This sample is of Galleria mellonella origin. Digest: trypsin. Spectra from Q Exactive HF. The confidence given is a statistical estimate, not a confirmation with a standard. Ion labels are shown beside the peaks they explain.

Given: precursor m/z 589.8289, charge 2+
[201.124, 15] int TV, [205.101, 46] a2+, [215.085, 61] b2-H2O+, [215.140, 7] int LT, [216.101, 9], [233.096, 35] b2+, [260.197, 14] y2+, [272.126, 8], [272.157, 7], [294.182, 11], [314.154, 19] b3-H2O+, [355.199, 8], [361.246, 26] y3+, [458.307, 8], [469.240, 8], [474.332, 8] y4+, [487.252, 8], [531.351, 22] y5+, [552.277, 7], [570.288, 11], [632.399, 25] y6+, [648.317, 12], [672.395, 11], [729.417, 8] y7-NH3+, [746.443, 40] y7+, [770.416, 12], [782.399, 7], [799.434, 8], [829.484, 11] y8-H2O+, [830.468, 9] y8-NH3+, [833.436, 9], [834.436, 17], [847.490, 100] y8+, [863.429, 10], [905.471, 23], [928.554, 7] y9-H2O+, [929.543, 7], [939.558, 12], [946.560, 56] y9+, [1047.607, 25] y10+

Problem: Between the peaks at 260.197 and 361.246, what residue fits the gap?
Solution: Gap of 101.049 observed, consistent with residue mass 101.048 for threonine (T).

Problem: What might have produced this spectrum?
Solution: MTVTNTGLTIK
Est. probability: 99%
Other candidates: n/a